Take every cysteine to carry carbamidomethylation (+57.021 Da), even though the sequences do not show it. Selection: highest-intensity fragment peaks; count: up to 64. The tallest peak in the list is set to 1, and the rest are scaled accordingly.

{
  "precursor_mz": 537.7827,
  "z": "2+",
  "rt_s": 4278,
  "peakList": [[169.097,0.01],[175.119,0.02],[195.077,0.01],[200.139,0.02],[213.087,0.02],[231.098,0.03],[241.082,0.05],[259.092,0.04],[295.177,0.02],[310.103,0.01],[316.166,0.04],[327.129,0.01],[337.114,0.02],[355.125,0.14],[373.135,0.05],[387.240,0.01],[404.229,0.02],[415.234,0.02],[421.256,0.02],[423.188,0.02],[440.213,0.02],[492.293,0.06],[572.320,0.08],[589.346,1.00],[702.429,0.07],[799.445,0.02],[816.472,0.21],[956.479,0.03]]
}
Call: EENIPAFVR
Probability correct: 99%
PTMs: none; Precursor mass error: +0.3 ppm; Share of listed intensity explained: 92%; Bonds covered: 6 of 8; Organism: Chlamydomonas reinhardtii; Residues the ladder does not order: F7-V8
Identified fragments: [(169.097, "PA internal"), (175.119, "y(1)"), (231.098, "a(2)"), (241.082, "b(2)-H2O"), (259.092, "b(2)"), (295.177, "y(5)++"), (316.166, "PAF internal"), (355.125, "b(3)-H2O"), (373.135, "b(3)"), (404.229, "y(3)-NH3"), (415.234, "PAFV internal"), (421.256, "y(3)"), (492.293, "y(4)"), (572.320, "y(5)-NH3"), (589.346, "y(5)"), (702.429, "y(6)"), (799.445, "y(7)-NH3"), (816.472, "y(7)")]

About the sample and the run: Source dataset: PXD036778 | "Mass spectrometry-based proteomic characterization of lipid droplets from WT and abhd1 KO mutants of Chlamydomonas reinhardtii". The specimen is from Chlamydomonas reinhardtii. Lipid droplets isolated by sucrose gradient flotation from French-press lysed N-starved cells, detergent and salt washed, trypsin digested, nanoLC-MS/MS on Q Exactive HF, label-free. Conditions of this sample: material: isolated lipid droplets; treatment: nitrogen starvation; genotype: abhd1-2 knockout. Protease: trypsin. Recorded on Q Exactive HF.